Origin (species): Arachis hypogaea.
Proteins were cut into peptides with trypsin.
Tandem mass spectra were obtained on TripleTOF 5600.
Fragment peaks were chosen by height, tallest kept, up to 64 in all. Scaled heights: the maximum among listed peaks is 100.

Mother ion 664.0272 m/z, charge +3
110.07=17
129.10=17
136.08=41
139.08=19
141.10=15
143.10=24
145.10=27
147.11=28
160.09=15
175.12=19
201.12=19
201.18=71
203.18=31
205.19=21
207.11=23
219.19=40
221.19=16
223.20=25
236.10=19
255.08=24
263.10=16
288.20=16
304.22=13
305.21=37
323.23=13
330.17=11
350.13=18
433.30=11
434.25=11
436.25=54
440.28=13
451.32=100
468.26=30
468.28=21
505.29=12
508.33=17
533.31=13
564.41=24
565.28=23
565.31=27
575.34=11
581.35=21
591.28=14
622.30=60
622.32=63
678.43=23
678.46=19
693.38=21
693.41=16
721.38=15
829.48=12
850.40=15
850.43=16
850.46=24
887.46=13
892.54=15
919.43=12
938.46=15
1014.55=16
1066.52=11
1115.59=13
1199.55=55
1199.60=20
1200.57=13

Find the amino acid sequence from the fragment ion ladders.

The precursor has m/z 664.0272 and charge 3+, which gives a neutral mass of 1989.060 Da.

y ladder, read from the C-terminal end, beginning with water plus a proton (19.018):
y1 451.32: +432.30 = K(+304.21)
y2 564.41: +113.09 = L/I
y3 678.46: +114.05 = N
Going from the last y ion to the whole peptide (MH+): 1311.61 = unidentified residues

Reading the b ions from the N-terminus, with a proton (1.007) as the start:
b1 436.25: +435.24 = M with the terminal +304.21
b2 565.31: +129.06 = E
b3 622.32: +57.01 = G
b4 721.38: +99.06 = V
b5 850.43: +129.05 = E
b(n) 1199.55: +349.12 = unidentified residues

b 1199.55 plus y 678.46 differs from the neutral mass plus two protons by 113.06 = L/I

The steps fix (+304.21)-MEGVE[349.12]LNLK(+304.21), where a mass stands for residues that they leave open. L is written for L/I.

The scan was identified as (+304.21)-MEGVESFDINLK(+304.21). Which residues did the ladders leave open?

349.12: SFD, 349.127 by calculation
Calculated mass 1989.070 Da; observed 1989.060 Da.

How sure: 0.99
Peak assignments: 451.32 (y1), 622.32 (b3), 1199.55 (b8), 436.25 (b1), 565.31 (b2), 564.41 (y2), 678.46 (y3), 850.43 (b5), 721.38 (b4), 1066.52 (b7-H2O)